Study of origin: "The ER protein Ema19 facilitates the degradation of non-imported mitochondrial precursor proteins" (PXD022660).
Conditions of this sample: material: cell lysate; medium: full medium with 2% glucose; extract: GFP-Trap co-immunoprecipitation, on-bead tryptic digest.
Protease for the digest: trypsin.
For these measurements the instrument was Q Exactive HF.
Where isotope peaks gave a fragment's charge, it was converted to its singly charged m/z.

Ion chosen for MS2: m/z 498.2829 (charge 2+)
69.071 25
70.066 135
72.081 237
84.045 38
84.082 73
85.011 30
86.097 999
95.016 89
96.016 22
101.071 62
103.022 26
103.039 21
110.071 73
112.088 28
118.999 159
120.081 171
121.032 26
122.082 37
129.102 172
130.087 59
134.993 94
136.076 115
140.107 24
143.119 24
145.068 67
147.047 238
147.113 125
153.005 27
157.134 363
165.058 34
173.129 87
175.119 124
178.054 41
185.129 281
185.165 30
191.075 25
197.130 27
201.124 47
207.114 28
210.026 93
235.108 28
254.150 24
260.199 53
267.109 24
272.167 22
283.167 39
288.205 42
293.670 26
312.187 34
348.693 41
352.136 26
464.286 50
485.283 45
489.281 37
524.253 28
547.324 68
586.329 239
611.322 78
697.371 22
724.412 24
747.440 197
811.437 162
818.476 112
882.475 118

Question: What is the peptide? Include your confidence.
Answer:
  IASLM(ox)GFIK | confident, 99%

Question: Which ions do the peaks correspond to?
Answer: 86.097 (imm(L/I)), 157.134 (a2), 185.129 (b2), 747.440 (y7-CH4SO), 129.102 (y1-H2O), 120.081 (imm(F)), 811.437 (y7), 147.113 (y1), 882.475 (y8), 818.476 (y8-CH4SO), 173.129 (int SL-CO), 611.322 (y5), 84.082 (imm(K-NH3)), 547.324 (y5-CH4SO), 130.087 (y1-NH3), 260.199 (y2), 464.286 (y4), 201.124 (int SL), 489.281 (parent-H2O(2+)), 254.150 (b3-H2O), 724.412 (y6)